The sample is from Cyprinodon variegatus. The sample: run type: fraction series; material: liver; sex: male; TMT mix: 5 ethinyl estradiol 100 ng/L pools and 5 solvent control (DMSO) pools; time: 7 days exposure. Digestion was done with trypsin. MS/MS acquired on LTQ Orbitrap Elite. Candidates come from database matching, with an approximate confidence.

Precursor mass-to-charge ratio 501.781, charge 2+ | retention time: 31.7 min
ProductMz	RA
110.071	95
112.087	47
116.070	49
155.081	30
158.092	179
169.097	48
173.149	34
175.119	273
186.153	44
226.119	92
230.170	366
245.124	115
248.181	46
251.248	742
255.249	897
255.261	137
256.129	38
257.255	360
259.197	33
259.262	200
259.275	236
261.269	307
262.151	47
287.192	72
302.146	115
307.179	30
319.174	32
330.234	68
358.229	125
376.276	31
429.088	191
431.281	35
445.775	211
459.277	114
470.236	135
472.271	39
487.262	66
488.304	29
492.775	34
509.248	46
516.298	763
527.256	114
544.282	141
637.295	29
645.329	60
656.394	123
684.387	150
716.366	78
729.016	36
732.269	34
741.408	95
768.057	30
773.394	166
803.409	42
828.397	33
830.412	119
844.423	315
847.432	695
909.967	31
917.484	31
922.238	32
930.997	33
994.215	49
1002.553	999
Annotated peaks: 112.087 immonium R-NH3; 158.092 y1-NH3; 175.119 y1; 226.119 int. GPA; 230.170 intact tag; 245.124 y2-NH3; 256.129 int. TGP; 259.197 a1; 262.151 y2; 287.192 b1; 302.146 y3-NH3; 319.174 y3; 330.234 a2; 358.229 b2; 431.281 a3; 459.277 b3; 470.236 y5-NH3; 487.262 y5; 488.304 a4; 492.775 precursor-H2O++; 516.298 b4; 527.256 y6-NH3; 544.282 y6; 645.329 y7; 656.394 a6; 684.387 b6; 716.366 y8; 741.408 b7; 1002.553 precursor
Best hit: (tmt)-GATGPAGSR (0.99)
Calculated monoisotopic mass: 1001.5457 Da
Protein: Collagen, type I, alpha 2 (A0A3Q2FX51)
Residues: 380-388
Species: Cyprinodon variegatus
Neutral mass: 1001.547 Da